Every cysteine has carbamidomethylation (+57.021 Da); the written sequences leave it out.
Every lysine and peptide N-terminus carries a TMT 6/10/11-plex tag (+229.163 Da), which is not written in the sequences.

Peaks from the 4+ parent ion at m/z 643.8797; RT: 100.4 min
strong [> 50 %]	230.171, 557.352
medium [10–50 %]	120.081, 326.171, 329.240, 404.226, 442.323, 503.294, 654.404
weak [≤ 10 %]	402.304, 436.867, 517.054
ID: VIDPFTIKPLDASTIVASAR - fairly high
Mods: only the fixed ones | Neutral mass: 2571.490 Da
Peaks accounted for: imm(F) 120.081; whole tag 230.171; internal IDP 326.171; b1 329.240; y4 404.226; b2 442.323; y5 503.294; b3 557.352; b4 654.404

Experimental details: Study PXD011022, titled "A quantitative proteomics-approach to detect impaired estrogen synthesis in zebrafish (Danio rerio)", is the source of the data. The sample was obtained from Danio rerio. Tissue homogenized in urea/thiourea/CHAPS/TEAB; TCEP reduction, iodoacetamide alkylation, overnight trypsin digestion; TMT-6plex labelling and pooling; nanoLC gradient 5–95% acetonitrile, data-dependent acquisition on Q Exactive. Sample conditions: material: testis; time: 21 days exposure. Digestion: trypsin. The instrument was Q Exactive.